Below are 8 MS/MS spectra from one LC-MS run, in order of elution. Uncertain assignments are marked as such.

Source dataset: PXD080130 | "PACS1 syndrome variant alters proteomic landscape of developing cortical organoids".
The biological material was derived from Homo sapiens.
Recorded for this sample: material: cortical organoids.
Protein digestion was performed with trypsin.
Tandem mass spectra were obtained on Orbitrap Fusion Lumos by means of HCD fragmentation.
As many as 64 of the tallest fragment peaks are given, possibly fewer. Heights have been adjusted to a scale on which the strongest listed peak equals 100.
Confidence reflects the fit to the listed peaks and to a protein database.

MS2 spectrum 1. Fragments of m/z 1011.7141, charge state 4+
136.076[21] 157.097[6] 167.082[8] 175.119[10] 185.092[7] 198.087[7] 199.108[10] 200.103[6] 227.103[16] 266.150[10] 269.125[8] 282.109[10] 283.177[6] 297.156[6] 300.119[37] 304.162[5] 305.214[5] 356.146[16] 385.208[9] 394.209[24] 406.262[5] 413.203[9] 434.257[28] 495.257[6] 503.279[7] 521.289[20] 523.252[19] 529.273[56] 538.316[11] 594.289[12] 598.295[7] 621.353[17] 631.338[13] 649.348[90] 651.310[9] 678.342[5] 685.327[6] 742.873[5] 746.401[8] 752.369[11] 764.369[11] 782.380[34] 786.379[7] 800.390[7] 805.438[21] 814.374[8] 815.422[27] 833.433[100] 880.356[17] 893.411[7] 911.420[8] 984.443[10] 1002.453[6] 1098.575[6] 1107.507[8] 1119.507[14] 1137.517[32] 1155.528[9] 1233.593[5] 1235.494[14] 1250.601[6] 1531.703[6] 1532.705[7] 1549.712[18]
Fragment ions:
175.119 y(1) +R
304.162 y(2) +E
529.273 y(4) +PQ
880.356 y(7) +PSS(ph)
1235.494 y(10) +PEE
434.257 b(1) +(tmtpro)-E
521.289 b(2) +S
649.348 b(3) +Q
746.401 b(4) +P
833.433 b(5) +S
1098.575 b(8) +PPA
598.295 y(5)-H3PO4
685.327 y(6)-H3PO4
782.380 y(7)-H3PO4
911.420 y(8)-H3PO4
1137.517 y(10)-H3PO4
1250.601 y(11)-H3PO4
1549.712 y(14)-H3PO4
503.279 b(2)-H2O
631.338 b(3)-H2O
815.422 b(5)-H2O
406.262 a(1)
621.353 a(3)
805.438 a(5)
157.097 PS-CO internal
167.082 PS-H2O internal
185.092 PS internal
199.108 PE-CO internal
200.103 AQ internal
227.103 PE internal
266.150 PPA internal
282.109 PSD-H2O internal
297.156 PAQ internal
300.119 PSD internal
356.146 PEE internal
394.209 PPAQ internal
413.203 PSDL internal
523.252 PPAQE internal
594.289 PPAQEA internal
136.076 imm Y
305.214 intact tag
Leading candidate: (tmtpro)-ESQPSPPAQEAGYSTLAQSYPSDLPEEPSS(ph)PQER - 90%
PTMs: a TMTpro tag on the N-terminus and phosphorylation on S30
Chemical formula: C164[13C]7H261N42[15N]2O67P
Bond coverage: 11 of 33
Species: Homo sapiens

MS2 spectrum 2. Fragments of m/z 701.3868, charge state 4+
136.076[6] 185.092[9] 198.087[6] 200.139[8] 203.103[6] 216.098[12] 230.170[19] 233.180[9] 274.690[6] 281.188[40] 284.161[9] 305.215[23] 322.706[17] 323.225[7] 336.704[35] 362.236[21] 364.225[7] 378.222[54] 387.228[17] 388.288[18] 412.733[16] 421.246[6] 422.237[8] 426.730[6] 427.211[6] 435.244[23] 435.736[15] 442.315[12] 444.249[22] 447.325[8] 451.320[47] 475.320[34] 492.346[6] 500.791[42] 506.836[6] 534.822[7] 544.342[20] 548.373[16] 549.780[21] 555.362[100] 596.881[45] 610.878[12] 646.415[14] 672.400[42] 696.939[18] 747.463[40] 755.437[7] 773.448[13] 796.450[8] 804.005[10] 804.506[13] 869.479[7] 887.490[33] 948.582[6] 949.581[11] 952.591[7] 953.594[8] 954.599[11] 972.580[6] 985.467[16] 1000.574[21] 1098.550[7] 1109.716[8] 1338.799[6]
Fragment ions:
451.320 y(1) +K(tmtpro)
442.315 y(2) 2+ +K(tmtpro)
506.836 y(3) 2+ +E
1109.716 y(4) +P
555.362 y(4) 2+
796.450 y(8) 2+
362.236 b(1) +(tmtpro)-G
475.320 b(2) +I
985.467 b(6)
1098.550 b(7) +L
596.881 y(5)-H3PO4 2+
646.415 y(6)-H3PO4 2+
696.939 y(7)-H3PO4 2+
747.463 y(8)-H3PO4 2+
804.005 y(9)-H3PO4 2+
544.342 b(3)-H3PO4
672.400 b(4)-H3PO4
773.448 b(5)-H3PO4
887.490 b(6)-H3PO4
1000.574 b(7)-H3PO4
447.325 a(2)
185.092 TT-H2O internal
198.087 TN-H2O internal
203.103 TT internal
216.098 TN internal
305.215 intact tag
804.506 y(9)-H3PO4 2+ isotope
Leading candidate: (tmtpro)-GIS(ph)QTNLITTVT(ph)PEK(tmtpro)K(tmtpro) - 98%
PTMs: a TMTpro tag on the N-terminus, phosphorylation on S3, phosphorylation on T12, a TMTpro tag on K15 and a TMTpro tag on K16
Chemical formula: C99[13C]21H209N23[15N]6O41P2
Bond coverage: 9 of 15
Species: Homo sapiens

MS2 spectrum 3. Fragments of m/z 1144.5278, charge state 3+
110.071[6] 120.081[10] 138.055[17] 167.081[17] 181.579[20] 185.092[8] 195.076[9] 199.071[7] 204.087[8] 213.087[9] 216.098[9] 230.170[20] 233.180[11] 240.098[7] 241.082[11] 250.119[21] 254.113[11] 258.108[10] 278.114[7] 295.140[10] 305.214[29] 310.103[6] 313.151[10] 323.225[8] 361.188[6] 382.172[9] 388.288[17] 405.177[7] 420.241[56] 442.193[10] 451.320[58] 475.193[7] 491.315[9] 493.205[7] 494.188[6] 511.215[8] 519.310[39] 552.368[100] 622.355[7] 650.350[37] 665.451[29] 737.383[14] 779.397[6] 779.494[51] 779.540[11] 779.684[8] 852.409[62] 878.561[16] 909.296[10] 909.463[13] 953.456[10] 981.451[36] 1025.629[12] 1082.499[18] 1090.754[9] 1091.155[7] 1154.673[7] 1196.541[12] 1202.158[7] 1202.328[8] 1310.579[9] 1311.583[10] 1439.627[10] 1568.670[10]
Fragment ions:
451.320 y(1) +K(tmtpro)
552.368 y(2) +T
665.451 y(3) +I
779.494 y(4) +N
878.561 y(5) +V
1025.629 y(6) +F
1154.673 y(7) +E
420.241 b(1) +(tmtpro)-D
519.310 b(2) +V
650.350 b(3) +M
737.383 b(4) +S
852.409 b(5) +D
981.451 b(6) +E
1082.499 b(7) +T
1196.541 b(8) +N
1310.579 b(9) +N
1439.627 b(10) +E
1568.670 b(11) +E
491.315 a(2)
622.355 a(3)
953.456 a(6)
167.081 PS-H2O internal
185.092 PS internal
216.098 TN internal
240.098 QE-H2O internal
258.108 QE internal
295.140 PSQ-H2O internal
313.151 PSQ internal
361.188 FVN internal
405.177 QEF internal
442.193 PSQE internal
120.081 imm F
305.214 intact tag
1311.583 b(9) isotope
Leading candidate: (tmtpro)-DVMSDETNNEETES(ph)PSQEFVNITK(tmtpro) - 75%; alternatively (tmtpro)-DVMSDETNNEETESPS(ph)QEFVNITK(tmtpro) - 15%; alternatively (tmtpro)-DVMSDETNNEET(ph)ESPSQEFVNITK(tmtpro) - 5%
The peaks do not settle the modification site.
Species: Homo sapiens

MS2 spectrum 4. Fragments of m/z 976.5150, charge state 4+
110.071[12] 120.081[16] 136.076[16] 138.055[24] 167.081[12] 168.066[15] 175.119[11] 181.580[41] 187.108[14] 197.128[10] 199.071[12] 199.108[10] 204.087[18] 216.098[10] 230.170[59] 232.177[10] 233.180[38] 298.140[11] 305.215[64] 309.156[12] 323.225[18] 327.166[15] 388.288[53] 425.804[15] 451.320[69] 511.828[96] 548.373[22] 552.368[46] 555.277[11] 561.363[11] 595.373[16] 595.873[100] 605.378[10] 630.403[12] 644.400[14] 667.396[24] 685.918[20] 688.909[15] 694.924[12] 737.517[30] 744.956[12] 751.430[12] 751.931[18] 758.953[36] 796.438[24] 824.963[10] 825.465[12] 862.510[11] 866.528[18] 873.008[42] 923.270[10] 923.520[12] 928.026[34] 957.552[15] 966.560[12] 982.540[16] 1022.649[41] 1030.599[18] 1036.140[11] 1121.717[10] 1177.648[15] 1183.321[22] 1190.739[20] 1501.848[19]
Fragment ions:
451.320 y(1) +K(tmtpro)
552.368 y(2) +T
667.396 y(3) +D
796.438 y(4) +E
737.517 b(1) +(tmtpro)-K(tmtpro)
425.804 b(2) 2+ +L
1022.649 b(4) +GD
511.828 b(4) 2+
1121.717 b(5) +V
561.363 b(5) 2+
1501.848 y(8)-H3PO4
751.430 y(8)-H3PO4 2+
824.963 y(9)-H3PO4 2+
1190.739 b(6)-H3PO4
595.873 b(6)-H3PO4 2+
644.400 b(7)-H3PO4 2+
694.924 b(8)-H3PO4 2+
758.953 b(9)-H3PO4 2+
873.008 b(11)-H3PO4 2+
187.108 VS internal
199.108 PT internal
216.098 SQ internal
309.156 PTQ-H2O internal
327.166 PTQ internal
555.277 PTQID internal
120.081 imm F
305.215 intact tag
751.931 y(8)-H3PO4 2+ isotope
825.465 y(9)-H3PO4 2+ isotope
Leading candidate: (tmtpro)-K(tmtpro)LGDVS(ph)PTQIDVSQFGS(ph)FK(tmtpro)EDTK(tmtpro) - 99%
PTMs: a TMTpro tag on the N-terminus, a TMTpro tag on K1, phosphorylation on S6, phosphorylation on S17, a TMTpro tag on K19 and a TMTpro tag on K23
Chemical formula: C143[13C]28H278N32[15N]8O57P2
Bond coverage: 8 of 22
Species: Homo sapiens

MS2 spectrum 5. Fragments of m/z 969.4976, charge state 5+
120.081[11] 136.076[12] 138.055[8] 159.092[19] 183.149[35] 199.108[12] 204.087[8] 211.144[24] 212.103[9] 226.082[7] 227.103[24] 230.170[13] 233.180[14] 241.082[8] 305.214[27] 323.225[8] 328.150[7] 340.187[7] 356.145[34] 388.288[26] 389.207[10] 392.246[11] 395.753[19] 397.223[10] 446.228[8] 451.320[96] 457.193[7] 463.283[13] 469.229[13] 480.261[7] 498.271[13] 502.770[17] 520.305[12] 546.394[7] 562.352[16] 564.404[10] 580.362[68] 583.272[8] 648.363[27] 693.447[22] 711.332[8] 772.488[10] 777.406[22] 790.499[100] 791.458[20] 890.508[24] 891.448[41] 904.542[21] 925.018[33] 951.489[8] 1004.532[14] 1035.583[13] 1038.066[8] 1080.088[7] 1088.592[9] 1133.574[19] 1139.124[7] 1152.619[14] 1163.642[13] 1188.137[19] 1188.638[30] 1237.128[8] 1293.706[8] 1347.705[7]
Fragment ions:
451.320 y(1) +K(tmtpro)
580.362 y(2) +E
693.447 y(3) +L
790.499 y(4) +P
395.753 y(4) 2+
904.542 y(5) +N
1035.583 y(6) +M
1163.642 y(8) +GA
392.246 b(1) +(tmtpro)-S
463.283 b(2) +A
520.305 b(3) +G
648.363 b(4) +Q
777.406 b(5) +E
891.448 b(6) +N
1004.532 b(7) +L
1133.574 b(8) +E
1347.705 b(10) +TL
890.508 b(11) 2+ +K(tmtpro)
1237.128 b(17) 2+
562.352 y(2)-H2O
772.488 y(4)-H2O
925.018 b(12)-H3PO4 2+
1038.066 b(14)-H3PO4 2+
1152.619 b(16)-H3PO4 2+
1188.137 b(17)-H3PO4 2+
183.149 PL-CO internal
199.108 TP internal
211.144 PL internal
212.103 NP internal
227.103 PE internal
328.150 PET internal
340.187 PLE internal
356.145 PEE internal
397.223 PLW internal
457.193 TPEE internal
469.229 PEEI internal
498.271 PLWT internal
546.394 LK(tmtpro) internal
583.272 PEEIN internal
711.332 PEEINQ internal
159.092 imm W
305.214 intact tag
1188.638 b(17)-H3PO4 2+ isotope
Leading candidate: (tmtpro)-SAGQENLETLK(tmtpro)S(ph)PETQAPLWTPEEINQGAMNPLEK(tmtpro) - 98%
PTMs: a TMTpro tag on the N-terminus, a TMTpro tag on K11, phosphorylation on S12 and a TMTpro tag on K35
Chemical formula: C190[13C]21H340N47[15N]6O71PS
Bond coverage: 18 of 34
Species: Homo sapiens

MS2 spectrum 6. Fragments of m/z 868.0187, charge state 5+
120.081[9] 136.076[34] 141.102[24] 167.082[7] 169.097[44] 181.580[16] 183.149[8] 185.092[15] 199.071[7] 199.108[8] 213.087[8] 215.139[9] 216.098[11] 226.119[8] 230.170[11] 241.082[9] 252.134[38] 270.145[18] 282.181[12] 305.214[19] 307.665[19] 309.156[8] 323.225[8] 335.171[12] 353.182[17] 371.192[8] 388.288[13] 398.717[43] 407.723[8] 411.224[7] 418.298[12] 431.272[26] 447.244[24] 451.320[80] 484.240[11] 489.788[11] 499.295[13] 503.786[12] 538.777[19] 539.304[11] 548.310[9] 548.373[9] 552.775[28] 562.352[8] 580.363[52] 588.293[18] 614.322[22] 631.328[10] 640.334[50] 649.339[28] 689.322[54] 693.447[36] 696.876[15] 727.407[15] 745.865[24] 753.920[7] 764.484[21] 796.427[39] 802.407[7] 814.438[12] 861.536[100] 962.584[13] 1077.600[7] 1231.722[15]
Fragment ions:
451.320 y(1) +K(tmtpro)
580.363 y(2) +E
693.447 y(3) +L
764.484 y(4) +A
861.536 y(5) +P
431.272 y(5) 2+
962.584 y(6) +T
1231.722 y(9) +PAT
499.295 b(2) +(tmtpro)-GH
614.322 b(3) +D
307.665 b(3) 2+
727.407 b(4) +L
552.775 b(7) 2+ +S(ph)PL
588.293 b(8) 2+ +A
689.322 b(10) 2+ +SD
745.865 b(11) 2+ +I
802.407 b(12) 2+ +L
562.352 y(2)-H2O
796.427 b(5)-H3PO4
398.717 b(5)-H3PO4 2+
447.244 b(6)-H3PO4 2+
503.786 b(7)-H3PO4 2+
1077.600 b(8)-H3PO4
539.304 b(8)-H3PO4 2+
640.334 b(10)-H3PO4 2+
696.876 b(11)-H3PO4 2+
141.102 PA-CO internal
169.097 PA internal
199.108 TP internal
215.139 LT internal
216.098 TN internal
252.134 PAT-H2O internal
270.145 PAT internal
282.181 PLA internal
371.192 PATT internal
411.224 PALE internal
484.240 PLASD internal
136.076 imm Y
305.214 intact tag
Leading candidate: (tmtpro)-GHDLS(ph)PLASDILTNTSGSM(ox)DEGDDYLPATTPALEK(tmtpro) - 99%
PTMs: a TMTpro tag on the N-terminus, phosphorylation on S5, oxidation on M19 and a TMTpro tag on K35
Chemical formula: C170[13C]14H294N41[15N]4O70PS
Bond coverage: 15 of 34
Species: Homo sapiens

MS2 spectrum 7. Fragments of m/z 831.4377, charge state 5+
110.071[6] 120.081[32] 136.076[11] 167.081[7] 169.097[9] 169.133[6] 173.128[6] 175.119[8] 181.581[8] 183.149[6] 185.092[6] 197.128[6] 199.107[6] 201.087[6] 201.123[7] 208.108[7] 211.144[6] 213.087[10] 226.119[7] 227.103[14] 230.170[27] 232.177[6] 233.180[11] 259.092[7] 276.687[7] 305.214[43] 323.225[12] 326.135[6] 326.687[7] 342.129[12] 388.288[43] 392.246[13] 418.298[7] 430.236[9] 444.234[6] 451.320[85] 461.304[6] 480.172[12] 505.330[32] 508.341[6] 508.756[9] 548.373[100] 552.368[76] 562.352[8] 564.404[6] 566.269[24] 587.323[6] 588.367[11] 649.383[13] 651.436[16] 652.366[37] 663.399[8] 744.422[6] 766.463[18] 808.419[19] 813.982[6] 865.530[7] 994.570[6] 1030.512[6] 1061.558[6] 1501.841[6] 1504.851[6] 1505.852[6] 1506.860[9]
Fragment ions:
451.320 y(1) +K(tmtpro)
552.368 y(2) +T
276.687 y(2) 2+
651.436 y(3) +V
766.463 y(4) +D
865.530 y(5) +V
994.570 y(6) +E
813.982 y(9) 2+ +K(tmtpro)AE
392.246 b(1) +(tmtpro)-S
505.330 b(2) +L
652.366 b(3) +M(ox)
588.367 b(3)-CH4SO
808.419 b(5)-H3PO4
342.129 PED internal
649.383 TK(tmtpro)D internal
120.081 imm F
305.214 intact tag
Leading candidate: (tmtpro)-SLM(ox)SS(ph)PEDLTK(tmtpro)DFEELK(tmtpro)AEEVDVTK(tmtpro) - 70%; alternatively (tmtpro)-SLM(ox)S(ph)SPEDLTK(tmtpro)DFEELK(tmtpro)AEEVDVTK(tmtpro) - 15%
The peaks do not settle the modification site.
Species: Homo sapiens

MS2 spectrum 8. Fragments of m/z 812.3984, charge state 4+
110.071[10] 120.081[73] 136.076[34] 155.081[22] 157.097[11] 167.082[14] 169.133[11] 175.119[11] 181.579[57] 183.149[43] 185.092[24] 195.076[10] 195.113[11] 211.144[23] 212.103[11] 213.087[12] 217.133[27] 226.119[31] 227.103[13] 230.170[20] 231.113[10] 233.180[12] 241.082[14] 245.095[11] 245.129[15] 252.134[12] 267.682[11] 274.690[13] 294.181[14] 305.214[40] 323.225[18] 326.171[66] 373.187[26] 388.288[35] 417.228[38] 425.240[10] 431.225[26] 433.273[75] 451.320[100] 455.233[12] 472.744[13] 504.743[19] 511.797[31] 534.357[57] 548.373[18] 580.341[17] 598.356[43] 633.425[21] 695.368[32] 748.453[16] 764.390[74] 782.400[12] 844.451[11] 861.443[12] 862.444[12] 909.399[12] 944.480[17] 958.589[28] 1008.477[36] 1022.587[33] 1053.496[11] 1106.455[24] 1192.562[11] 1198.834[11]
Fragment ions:
451.320 y(1) +K(tmtpro)
598.356 y(2) +M(ox)
1022.587 y(6)
511.797 y(6) 2+
433.273 b(1) +(tmtpro)-Q
580.341 b(2) +F
695.368 b(3) +D
1106.455 b(6) +S(ph)PM(ox)
534.357 y(2)-CH4SO
633.425 y(3)-CH4SO
748.453 y(4)-CH4SO
958.589 y(6)-CH4SO
764.390 b(4)-H3PO4
861.443 b(5)-H3PO4
1008.477 b(6)-H3PO4
1192.562 b(8)-H3PO4
326.171 PLD internal
373.187 PFQ internal
425.240 PLDV internal
120.081 imm F
305.214 intact tag
862.444 b(5)-H3PO4 isotope
Leading candidate: (tmtpro)-QFDS(ph)PM(ox)PSPFQGGSFTLPLDVM(ox)K(tmtpro) - 90%
PTMs: a TMTpro tag on the N-terminus, phosphorylation on S4, oxidation on M6, oxidation on M22 and a TMTpro tag on K23
Chemical formula: C131[13C]14H223N28[15N]4O45PS2
Bond coverage: 7 of 22
Species: Homo sapiens